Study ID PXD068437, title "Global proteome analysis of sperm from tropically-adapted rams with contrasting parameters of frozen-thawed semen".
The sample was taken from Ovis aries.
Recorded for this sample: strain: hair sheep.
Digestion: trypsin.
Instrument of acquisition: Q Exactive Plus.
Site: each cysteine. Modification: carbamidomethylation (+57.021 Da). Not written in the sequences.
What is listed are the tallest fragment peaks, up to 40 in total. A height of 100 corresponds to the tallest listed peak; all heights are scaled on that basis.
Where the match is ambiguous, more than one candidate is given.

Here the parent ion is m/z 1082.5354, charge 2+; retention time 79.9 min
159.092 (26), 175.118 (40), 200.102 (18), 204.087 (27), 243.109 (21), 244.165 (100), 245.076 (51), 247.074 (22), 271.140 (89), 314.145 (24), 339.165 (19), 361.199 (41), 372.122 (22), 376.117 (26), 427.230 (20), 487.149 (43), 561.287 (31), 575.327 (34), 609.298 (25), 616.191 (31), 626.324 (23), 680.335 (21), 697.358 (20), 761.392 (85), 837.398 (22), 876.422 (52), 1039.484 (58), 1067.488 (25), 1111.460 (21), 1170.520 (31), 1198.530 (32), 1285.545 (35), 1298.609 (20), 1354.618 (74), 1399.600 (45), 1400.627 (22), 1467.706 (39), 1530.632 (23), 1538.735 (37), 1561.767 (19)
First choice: AAQLNQALGVMTEFETTDPK (90%)
Elemental formula: C93H150N24O33S
Calculated mass: 2163.0518 Da
Mass error: +2.1 ppm
Matched intensity: 41%
Species: Ovis aries
Precursor neutral mass: 2163.056 Da
Fragment assignments:
159.092 26 unassigned
175.118 40 unassigned
200.102 18 unassigned
204.087 27 unassigned
243.109 21 unassigned
244.165 100 y2
245.076 51 unassigned
247.074 22 unassigned
271.140 89 b3
314.145 24 internal NQA
339.165 19 unassigned
361.199 41 unassigned
372.122 22 unassigned
376.117 26 unassigned
427.230 20 internal AQLN
487.149 43 unassigned
561.287 31 y5
575.327 34 unassigned
609.298 25 b6-NH3
616.191 31 unassigned
626.324 23 b6
680.335 21 b7-NH3
697.358 20 b7
761.392 85 unassigned
837.398 22 y7
876.422 52 unassigned
1039.484 58 unassigned
1067.488 25 y9
1111.460 21 unassigned
1170.520 31 unassigned
1198.530 32 y10
1285.545 35 unassigned
1298.609 20 unassigned
1354.618 74 y12
1399.600 45 unassigned
1400.627 22 unassigned
1467.706 39 y13
1530.632 23 unassigned
1538.735 37 y14
1561.767 19 unassigned